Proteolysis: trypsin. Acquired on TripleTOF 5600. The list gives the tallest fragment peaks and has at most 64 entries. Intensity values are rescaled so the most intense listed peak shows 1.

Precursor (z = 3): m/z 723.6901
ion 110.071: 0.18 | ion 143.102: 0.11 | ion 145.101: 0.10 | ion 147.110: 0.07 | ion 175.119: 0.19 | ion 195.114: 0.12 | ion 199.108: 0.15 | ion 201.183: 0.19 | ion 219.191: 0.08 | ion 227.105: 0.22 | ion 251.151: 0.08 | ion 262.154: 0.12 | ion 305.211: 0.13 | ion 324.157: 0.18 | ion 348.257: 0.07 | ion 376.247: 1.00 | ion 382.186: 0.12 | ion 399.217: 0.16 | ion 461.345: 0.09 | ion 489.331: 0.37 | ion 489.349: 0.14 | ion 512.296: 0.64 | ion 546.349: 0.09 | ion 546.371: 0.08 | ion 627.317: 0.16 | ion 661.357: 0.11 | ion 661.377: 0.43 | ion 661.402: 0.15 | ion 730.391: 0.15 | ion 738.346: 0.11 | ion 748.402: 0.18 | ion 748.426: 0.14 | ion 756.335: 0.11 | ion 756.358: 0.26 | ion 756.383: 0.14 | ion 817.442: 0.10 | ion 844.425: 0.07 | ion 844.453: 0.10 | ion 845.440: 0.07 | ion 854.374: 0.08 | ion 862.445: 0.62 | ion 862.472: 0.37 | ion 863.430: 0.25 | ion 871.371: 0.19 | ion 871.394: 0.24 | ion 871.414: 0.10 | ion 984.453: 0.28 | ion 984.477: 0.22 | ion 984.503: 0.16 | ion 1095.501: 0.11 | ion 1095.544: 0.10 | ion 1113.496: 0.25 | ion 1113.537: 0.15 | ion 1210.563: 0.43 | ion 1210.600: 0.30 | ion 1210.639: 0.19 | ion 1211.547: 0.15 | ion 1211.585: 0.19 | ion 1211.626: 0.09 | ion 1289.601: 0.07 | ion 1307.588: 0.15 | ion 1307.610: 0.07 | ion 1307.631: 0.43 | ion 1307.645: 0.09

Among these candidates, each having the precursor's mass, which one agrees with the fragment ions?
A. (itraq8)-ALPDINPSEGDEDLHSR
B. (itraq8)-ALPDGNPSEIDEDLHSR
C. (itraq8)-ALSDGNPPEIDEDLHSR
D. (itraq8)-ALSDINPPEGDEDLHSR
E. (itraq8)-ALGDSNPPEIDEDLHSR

Candidate E.

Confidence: high, 99%
Annotation: b1 376.247 | y4 512.296 | b6 862.445 | y11 1307.631 | y10 1210.563 | b4 661.377 | b2 489.331 | y6 756.358 | y7 871.394 | int(PE) 227.105 | y8 984.477 | y1 175.119 | int(PPE) 324.157 | immonium H 110.071 | y3 399.217 | y5 627.317 | b5-H2O 730.391 | int(PE-CO) 199.108 | y9 1113.537 | b5 748.426 | cleaved tag 305.211 | y2 262.154 | int(PP) 195.114 | y3-NH3 382.186 | y9-H2O 1095.501 | y6-H2O 738.346 | b6-H2O 844.453 | b3 546.349 | a2 461.345 | y7-NH3 854.374 | int(LH) 251.151 | a1 348.257 | b6-NH3 845.440 | y11-H2O 1289.601